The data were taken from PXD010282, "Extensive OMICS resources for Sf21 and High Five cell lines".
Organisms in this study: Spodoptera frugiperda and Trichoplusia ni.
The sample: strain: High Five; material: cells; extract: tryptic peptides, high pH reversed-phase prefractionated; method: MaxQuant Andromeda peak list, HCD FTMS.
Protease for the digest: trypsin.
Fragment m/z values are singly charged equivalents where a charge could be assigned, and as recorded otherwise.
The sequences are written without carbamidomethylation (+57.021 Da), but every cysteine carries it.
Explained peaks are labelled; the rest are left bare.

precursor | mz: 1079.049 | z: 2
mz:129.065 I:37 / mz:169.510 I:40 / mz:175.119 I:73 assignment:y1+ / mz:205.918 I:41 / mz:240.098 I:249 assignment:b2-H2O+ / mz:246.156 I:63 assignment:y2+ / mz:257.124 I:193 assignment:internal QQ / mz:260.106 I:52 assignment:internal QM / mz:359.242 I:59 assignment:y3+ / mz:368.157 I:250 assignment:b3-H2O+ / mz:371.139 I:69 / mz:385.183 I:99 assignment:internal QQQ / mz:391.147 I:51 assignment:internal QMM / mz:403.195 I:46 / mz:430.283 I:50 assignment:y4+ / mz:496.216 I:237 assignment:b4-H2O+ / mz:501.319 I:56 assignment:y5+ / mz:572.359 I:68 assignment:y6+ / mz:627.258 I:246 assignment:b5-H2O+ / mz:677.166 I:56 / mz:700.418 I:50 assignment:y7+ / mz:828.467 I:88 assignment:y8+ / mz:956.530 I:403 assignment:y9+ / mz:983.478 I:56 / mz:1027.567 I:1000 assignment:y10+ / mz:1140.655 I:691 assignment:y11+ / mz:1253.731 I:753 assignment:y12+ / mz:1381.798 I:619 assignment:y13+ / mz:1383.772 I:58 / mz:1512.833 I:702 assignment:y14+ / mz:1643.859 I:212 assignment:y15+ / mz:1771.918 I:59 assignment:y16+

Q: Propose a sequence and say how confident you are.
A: EQQQMMQIIAQQQAAALAR, 0.99

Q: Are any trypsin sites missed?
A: Missed cleavages: none.

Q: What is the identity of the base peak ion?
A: m/z 1027.567: y10+, the last 10 residues (AQQQAAALAR), charge 1+.

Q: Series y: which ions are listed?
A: y1, y2, y3, y4, y5, y6, y7, y8, y9, y10, y11, y12, y13, y14, y15 and y16.

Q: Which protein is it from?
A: GRB10-interacting GYF protein 2 isoform X1 (LOC118265250, A0A9R0E7U9, Spodoptera frugiperda), residues 1318 to 1336 (shared; other genes: 2).